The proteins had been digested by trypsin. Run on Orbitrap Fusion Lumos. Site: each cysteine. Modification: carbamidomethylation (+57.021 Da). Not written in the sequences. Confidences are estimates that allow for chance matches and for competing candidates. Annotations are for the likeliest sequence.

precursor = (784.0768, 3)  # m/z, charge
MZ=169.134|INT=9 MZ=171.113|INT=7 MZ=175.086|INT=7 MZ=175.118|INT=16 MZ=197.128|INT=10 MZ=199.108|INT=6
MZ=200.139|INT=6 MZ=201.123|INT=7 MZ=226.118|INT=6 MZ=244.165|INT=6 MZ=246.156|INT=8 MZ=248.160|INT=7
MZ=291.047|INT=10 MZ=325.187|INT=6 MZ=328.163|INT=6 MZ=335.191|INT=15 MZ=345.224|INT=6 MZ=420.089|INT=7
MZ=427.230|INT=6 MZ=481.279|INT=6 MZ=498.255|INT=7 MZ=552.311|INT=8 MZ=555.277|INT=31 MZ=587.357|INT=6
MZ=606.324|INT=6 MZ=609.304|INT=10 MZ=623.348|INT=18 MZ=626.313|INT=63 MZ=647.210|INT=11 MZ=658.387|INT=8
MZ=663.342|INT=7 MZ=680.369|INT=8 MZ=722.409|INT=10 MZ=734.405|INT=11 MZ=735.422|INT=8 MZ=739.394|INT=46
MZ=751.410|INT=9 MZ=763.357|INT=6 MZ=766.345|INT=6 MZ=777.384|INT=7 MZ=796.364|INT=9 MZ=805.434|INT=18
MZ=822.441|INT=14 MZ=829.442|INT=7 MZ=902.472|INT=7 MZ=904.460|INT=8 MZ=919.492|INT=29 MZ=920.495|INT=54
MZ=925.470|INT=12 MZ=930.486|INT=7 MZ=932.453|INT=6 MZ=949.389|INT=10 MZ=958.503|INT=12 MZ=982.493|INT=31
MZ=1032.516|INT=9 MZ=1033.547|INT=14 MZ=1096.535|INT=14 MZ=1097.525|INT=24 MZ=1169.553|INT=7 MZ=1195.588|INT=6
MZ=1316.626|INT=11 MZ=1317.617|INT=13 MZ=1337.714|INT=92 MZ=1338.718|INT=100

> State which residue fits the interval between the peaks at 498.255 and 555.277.
Taking the difference yields 57.022, in agreement with glycine (G), residue mass 57.021.

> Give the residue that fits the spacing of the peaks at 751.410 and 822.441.
Gap 71.031: alanine (A), residue mass 71.037.

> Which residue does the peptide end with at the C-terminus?
Lysine (K).

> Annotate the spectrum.
- y2 +TK, 248.160
- y3 +S, 335.191
- y4 +Y, 498.255
- y5 +G, 555.277
- y6 +A, 626.313
- y7 +L, 739.394
- y8 +W, 925.470
- y9 +G, 982.493
- y10 +N, 1096.535
- y12 +GY, 1316.626
- b8, 680.369
- b9 +A, 751.410
- b10 +A, 822.441
- b8-NH3, 663.342
- GAP internal, 226.118
- GAPV internal, 325.187
- NAAA internal, 328.163
- PVVNA internal, 481.279
- PVVNAA internal, 552.311

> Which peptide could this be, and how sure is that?
AGAPVVNAAAVLGYNGWLAGYSTK - 0.99

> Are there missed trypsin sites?
It has none.

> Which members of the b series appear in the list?
b8, b9 and b10.

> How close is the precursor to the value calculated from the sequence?
The m/z calculates to 784.0779, so the error is -1.3 ppm.